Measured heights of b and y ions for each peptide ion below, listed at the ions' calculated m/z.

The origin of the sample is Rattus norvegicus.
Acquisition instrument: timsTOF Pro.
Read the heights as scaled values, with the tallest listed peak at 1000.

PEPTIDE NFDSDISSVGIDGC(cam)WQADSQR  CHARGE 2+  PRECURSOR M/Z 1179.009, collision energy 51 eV
390.210 : 1000 <y3>
692.289 : 984 <b6>
866.353 : 613 <b8>
1392.596 : 516 <y12>
1491.665 : 355 <y13>
965.421 : 306 <b9>

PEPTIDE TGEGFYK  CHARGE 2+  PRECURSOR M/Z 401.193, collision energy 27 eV
700.330 : 1000 <y6>
643.309 : 721 <y5>
514.266 : 682 <y4>
310.176 : 609 <y2>
655.272 : 430 <b6>
457.245 : 112 <y3>

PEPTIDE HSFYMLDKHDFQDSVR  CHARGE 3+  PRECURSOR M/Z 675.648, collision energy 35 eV
502.233 : 1000 <y8++>
566.281 : 938 <y9++>
745.856 : 582 <y12++>
827.388 : 562 <y13++>
944.438 : 524 <y15++>
894.381 : 471 <b7>
866.400 : 463 <y7>
900.922 : 463 <y14++>
637.785 : 422 <b10++>
680.336 : 414 <y11++>
925.912 : 389 <b15++>
361.219 : 369 <y3>
225.098 : 361 <b2>
623.794 : 340 <y10++>
535.230 : 328 <b4>
751.373 : 328 <y6>
832.862 : 328 <b13++>
580.271 : 320 <b9++>
666.270 : 320 <b5>
1131.554 : 299 <y9>
1003.459 : 254 <y8>
1246.581 : 242 <y10>
476.246 : 234 <y4>
604.305 : 229 <y5>
1022.476 : 209 <b8>
1274.562 : 148 <b10>
779.354 : 78 <b6>
876.378 : 74 <b14++>
372.167 : 37 <b3>

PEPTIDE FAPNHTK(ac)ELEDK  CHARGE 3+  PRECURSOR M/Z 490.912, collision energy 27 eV
633.309 : 1000 <y5>
262.140 : 779 <y2>
626.812 : 766 <y10++>
662.331 : 738 <y11++>
504.266 : 627 <y4>
567.267 : 545 <b5>
391.182 : 448 <y3>
838.421 : 427 <b7>
578.286 : 421 <y9++>
452.735 : 393 <y7++>
904.462 : 345 <y7>
1041.521 : 331 <y8>
521.264 : 324 <y8++>
803.415 : 283 <y6>
967.463 : 234 <b8>

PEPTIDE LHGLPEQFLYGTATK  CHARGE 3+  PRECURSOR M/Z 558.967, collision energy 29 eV
775.410 : 1000 <b7>
477.267 : 676 <y5>
900.483 : 625 <y8>
640.330 : 589 <y6>
251.150 : 526 <b2>
461.743 : 410 <b8++>
753.414 : 405 <y7>
420.245 : 364 <y4>
308.172 : 312 <b3>
421.256 : 312 <b4>
647.351 : 306 <b6>
922.478 : 272 <b8>
1157.584 : 214 <y10>
518.309 : 110 <b5>

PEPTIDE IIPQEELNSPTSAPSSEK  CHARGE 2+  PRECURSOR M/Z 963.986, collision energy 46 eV
581.329 : 1000 <b5>
903.442 : 903 <y9>
1024.531 : 903 <b9>
547.272 : 887 <y5>
618.309 : 581 <y6>
1346.643 : 436 <y13>
1104.517 : 387 <y11>
990.474 : 145 <y10>
1475.686 : 145 <y14>

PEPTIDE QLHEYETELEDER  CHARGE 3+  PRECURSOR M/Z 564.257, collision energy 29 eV
548.231 : 1000 <y4>
661.315 : 516 <y5>
331.161 : 502 <y5++>
304.162 : 434 <y2>
451.206 : 434 <b7++>
446.206 : 405 <y7++>
510.728 : 362 <y8++>
515.727 : 319 <b8++>
1030.448 : 290 <b8>
891.405 : 237 <y7>
419.188 : 229 <y3>
790.358 : 190 <y6>
671.315 : 183 <b5>
800.357 : 168 <b6>
901.405 : 161 <b7>
1183.511 : 161 <y9>
508.251 : 158 <b4>
1020.448 : 136 <y8>
379.209 : 72 <b3>